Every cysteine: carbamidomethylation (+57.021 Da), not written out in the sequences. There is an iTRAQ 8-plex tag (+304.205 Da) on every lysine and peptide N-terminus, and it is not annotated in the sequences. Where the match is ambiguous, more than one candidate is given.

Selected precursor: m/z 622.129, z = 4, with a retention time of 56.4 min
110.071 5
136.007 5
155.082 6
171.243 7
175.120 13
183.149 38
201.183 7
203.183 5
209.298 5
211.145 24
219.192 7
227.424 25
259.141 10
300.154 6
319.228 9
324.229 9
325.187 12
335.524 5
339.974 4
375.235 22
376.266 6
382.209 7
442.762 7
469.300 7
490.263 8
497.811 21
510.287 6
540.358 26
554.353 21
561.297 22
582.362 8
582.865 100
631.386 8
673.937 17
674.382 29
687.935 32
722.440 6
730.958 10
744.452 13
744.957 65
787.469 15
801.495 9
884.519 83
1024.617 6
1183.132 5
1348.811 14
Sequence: KE[Methyl]GGLGPLNIPLLADVTR (0.90)
PTMs: methylation on E2
Chemical formula: C98[13C]14H193N29[15N]2O31
Interpreted peaks: y1 = 175.12, y3 = 375.24, y4 = 490.26, y5 = 561.30, y6 = 674.38, y7 = 787.47, y8 = 884.52, y8²⁺ = 442.76, b3²⁺ = 469.30, b4²⁺ = 497.81, b5²⁺ = 554.35, b6²⁺ = 582.87, b7²⁺ = 631.39, b8²⁺ = 687.94, b9²⁺ = 744.96, b10²⁺ = 801.50, y2-NH3 = 259.14, int. GP = 155.08, int. PL-CO = 183.15, int. PL = 211.15, int. LAD = 300.15, int. IPL = 324.23, int. PLN = 325.19, int. GPLN = 382.21

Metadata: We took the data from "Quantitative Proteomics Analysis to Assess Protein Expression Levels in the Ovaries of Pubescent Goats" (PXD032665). Species sampled: Capra hircus. Sample conditions: strain: Anhui white goat; material: ovary; itraq mix: prepubertal and pubertal ovaries. Proteolysis was carried out with trypsin. The instrument used was Q Exactive HF.